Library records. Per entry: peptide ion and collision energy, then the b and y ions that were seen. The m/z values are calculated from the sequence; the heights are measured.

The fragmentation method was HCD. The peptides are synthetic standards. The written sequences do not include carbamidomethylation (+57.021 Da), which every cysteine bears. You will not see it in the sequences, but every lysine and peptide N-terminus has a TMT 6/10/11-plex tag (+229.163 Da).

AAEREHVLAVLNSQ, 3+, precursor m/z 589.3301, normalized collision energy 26
653.377|1000 (b10^2)
766.941|760 (b12^2)
709.919|710 (b11^2)
603.843|450 (b9^2)
234.108|390 (y2)
147.076|270 (y1)
568.325|250 (b8^2)
810.457|250 (b13^2)
348.151|70 (y3)
511.783|70 (b7^2)
560.304|50 (y5)
461.235|40 (y4)

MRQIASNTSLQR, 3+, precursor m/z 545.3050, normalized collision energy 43
175.119|1000 (y1)
515.787|530 (b7^2)
259.160|440 (b2^2)
517.312|320 (b2)
805.416|320 (y7)
566.311|290 (b8^2)
503.294|280 (y4)
609.827|270 (b9^2)
876.453|270 (y8)
604.341|240 (y5)
323.189|230 (b3^2)
361.211|200 (b1)
458.765|190 (b6^2)
415.249|170 (b5^2)
718.384|170 (y6)
416.262|150 (y3)
303.178|140 (y2)
379.731|140 (b4^2)
989.537|80 (y9)
1117.596|60 (y10)
637.352|30 (y11^2)
645.370|30 (b3)
829.492|30 (b5)
1030.567|30 (b7)
666.369|20 (b10^2)
758.454|10 (b4)

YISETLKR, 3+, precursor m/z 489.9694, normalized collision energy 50
393.234|1000 (b1)
175.119|910 (y1)
506.318|480 (b2)
593.350|320 (b3)
722.392|250 (b4)
823.440|90 (b5)
962.583|60 (y6)
373.758|30 (y4^2)
1075.667|30 (y7)

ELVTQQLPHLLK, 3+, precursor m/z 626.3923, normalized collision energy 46
571.365|1000 (b3)
472.297|910 (b2)
489.360|800 (y2)
602.444|620 (y3)
376.276|590 (y1)
672.413|490 (b4)
359.213|470 (b1)
800.472|370 (b5)
928.530|260 (b6)
836.556|210 (y5)
739.503|180 (y4)
370.255|110 (y4^2)
1041.614|50 (b7)
418.781|20 (y5^2)
949.640|10 (y6)

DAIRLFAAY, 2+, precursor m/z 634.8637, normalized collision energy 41
924.530|1000 (y8)
416.234|589 (b2)
182.081|536 (y1)
529.318|518 (b3)
343.213|482 (b4^2)
345.197|393 (b1)
473.290|214 (b6^2)
253.118|196 (y2)
508.808|179 (b7^2)
544.327|107 (b8^2)
853.493|89 (y7)
399.755|71 (b5^2)
740.409|71 (y6)
685.419|54 (b4)
1016.609|54 (b7)
798.503|36 (b5)
945.572|36 (b6)

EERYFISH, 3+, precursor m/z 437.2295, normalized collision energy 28
577.806|1000 (b7^2)
156.077|560 (y1)
534.290|300 (b6^2)
477.748|290 (b5^2)
243.109|120 (y2)
359.213|100 (b1)
322.682|90 (b3^2)
476.238|90 (y7^2)
488.255|60 (b2)
404.214|50 (b4^2)
503.261|40 (y4)
954.488|40 (b5)
356.193|30 (y3)
411.716|30 (y6^2)
666.325|30 (y5)
951.468|10 (y7)

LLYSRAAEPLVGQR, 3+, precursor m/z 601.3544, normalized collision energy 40
669.404|1000 (y6)
175.119|720 (y1)
456.338|430 (b2)
567.329|370 (b8^2)
343.254|330 (b1)
459.267|320 (y4)
619.402|280 (b3)
672.398|220 (b10^2)
360.199|200 (y3)
940.521|200 (y9)
615.856|190 (b9^2)
572.352|150 (y5)
869.484|140 (y8)
431.771|130 (b5^2)
706.434|110 (b4)
798.447|110 (y7)
335.206|100 (y6^2)
814.472|100 (b13^2)
502.808|60 (b7^2)
721.932|60 (b11^2)
750.443|60 (b12^2)
730.404|50 (y13^2)
303.178|40 (y2)
1133.652|30 (b8)
1343.788|30 (b10)
548.815|20 (y10^2)

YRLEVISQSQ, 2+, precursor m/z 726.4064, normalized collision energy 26
653.372|1000 (b9^2)
609.856|740 (b8^2)
234.108|480 (y2)
1003.614|450 (b6)
1218.704|350 (b8)
147.076|250 (y1)
502.311|230 (b6^2)
1305.736|230 (b9)
890.530|190 (b5)
1090.646|180 (b7)
791.461|170 (b4)
449.199|150 (y4)
545.827|150 (b7^2)
445.768|70 (b5^2)
562.283|70 (y5)
362.167|60 (y3)
661.352|50 (y6)
549.335|30 (b2)
1059.579|30 (y9)
393.234|20 (b1)